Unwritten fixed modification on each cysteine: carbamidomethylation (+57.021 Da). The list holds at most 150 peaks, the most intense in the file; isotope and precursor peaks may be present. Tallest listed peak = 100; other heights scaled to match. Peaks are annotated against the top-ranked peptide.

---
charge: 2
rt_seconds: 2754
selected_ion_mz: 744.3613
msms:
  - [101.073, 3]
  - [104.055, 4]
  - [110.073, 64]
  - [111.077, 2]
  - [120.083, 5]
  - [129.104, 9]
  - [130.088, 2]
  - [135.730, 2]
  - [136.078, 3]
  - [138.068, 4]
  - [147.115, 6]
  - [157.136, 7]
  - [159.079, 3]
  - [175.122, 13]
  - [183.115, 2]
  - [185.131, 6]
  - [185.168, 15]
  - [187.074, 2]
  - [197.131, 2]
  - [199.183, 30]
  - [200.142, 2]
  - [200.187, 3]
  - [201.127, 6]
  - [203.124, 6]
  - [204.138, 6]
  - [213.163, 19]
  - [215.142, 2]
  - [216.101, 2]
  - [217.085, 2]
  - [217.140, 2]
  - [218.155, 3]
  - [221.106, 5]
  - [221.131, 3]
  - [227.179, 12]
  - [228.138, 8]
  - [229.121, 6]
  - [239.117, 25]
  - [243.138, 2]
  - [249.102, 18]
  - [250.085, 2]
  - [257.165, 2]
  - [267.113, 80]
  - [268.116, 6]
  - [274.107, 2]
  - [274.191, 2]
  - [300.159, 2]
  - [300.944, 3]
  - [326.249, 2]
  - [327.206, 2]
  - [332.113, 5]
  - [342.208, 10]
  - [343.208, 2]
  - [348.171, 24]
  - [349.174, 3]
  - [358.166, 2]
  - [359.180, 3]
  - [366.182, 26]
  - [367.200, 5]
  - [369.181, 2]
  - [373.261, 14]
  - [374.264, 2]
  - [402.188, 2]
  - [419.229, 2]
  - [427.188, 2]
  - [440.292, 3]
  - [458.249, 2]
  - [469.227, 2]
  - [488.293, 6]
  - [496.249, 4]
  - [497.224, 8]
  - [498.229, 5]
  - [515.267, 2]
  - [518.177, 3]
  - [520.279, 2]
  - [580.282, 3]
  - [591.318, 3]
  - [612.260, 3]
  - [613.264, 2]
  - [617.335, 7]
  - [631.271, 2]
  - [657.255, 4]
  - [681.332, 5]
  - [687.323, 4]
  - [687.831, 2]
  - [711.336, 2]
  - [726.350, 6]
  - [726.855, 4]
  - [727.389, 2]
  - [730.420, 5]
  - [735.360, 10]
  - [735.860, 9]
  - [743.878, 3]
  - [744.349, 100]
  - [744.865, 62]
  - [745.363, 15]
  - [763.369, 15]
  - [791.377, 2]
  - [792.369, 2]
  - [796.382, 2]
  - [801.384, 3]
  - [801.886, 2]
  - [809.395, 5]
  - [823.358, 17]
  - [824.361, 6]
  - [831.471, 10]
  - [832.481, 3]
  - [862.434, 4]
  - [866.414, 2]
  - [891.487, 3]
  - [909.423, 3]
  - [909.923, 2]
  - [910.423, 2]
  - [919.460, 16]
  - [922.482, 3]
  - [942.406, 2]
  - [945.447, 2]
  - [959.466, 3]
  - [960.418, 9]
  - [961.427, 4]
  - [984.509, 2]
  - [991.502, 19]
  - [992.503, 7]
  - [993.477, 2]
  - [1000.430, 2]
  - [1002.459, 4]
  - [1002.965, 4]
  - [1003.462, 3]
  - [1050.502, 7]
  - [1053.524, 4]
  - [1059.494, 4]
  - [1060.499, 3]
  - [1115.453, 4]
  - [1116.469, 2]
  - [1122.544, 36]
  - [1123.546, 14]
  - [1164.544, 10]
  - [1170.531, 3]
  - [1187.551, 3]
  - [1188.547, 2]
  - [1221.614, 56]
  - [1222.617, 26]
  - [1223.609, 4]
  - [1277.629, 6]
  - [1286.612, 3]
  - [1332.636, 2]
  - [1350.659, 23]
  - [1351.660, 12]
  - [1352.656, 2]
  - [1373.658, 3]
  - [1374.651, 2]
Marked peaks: 175.122: y1, 274.191: y2, 373.261: y3, 488.293: y4, 617.335: y5, 730.420: y6, 831.471: y7, 991.502: y8, 496.249: y8²⁺, 1122.544: y9, 1221.614: y10, 1350.659: y11, 267.113: b2, 366.182: b3, 497.224: b4, 657.255: b5, 1000.430: b8, 257.165: y2-NH3, 1332.636: y11-H2O, 249.102: b2-H2O, 348.171: b3-H2O, 239.117: a2, 469.227: a4, 735.360: precursor-H2O²⁺, 197.131: int(TL-H2O), 201.127: int(EV-CO), 215.142: int(TL), 229.121: int(EV), 243.138: int(LE), 358.166: int(LED), 104.055: imm(M), 110.073: imm(H), 111.077: imm(H) M+1, 268.116: b2 M+1, 349.174: b3-H2O M+1, 374.264: y3 M+1, 498.229: b4 M+1, 735.860: precursor-H2O²⁺ M+1, 832.481: y7 M+1, 992.503: y8 M+1, 1123.546: y9 M+1, 1222.617: y10 M+1, 1351.660: y11 M+1, 1352.656: y11 M+2
Proposed sequence: HEVMCTLEDVVR [confident, 99%]
PTMs: only the fixed ones; Formula: C61H102N18O21S2; Precursor mass error: +11.6 ppm; Matched intensity: 48%; Bond coverage: 11 of 11; Stretches of unproven order: none
Apparently also in the isolation window: ILDASEDLSVQVHPDDEYGK (3+), giving 147.115: y1, 204.138: y2, 227.179: b2, 342.208: b3, 367.200: y3, 744.349: b7, 823.358: y7, 960.418: y8, 1059.494: y9, 1187.551: y10, 1286.612: y11, 1373.658: y12

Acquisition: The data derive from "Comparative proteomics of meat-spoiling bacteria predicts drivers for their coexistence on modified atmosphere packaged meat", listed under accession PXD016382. Experimental condition: material: bacterial cells; medium: meat simulation medium; time: exponential growth phase. Peptides were produced with trypsin as the protease. Setup: Q Exactive HF-X, HCD.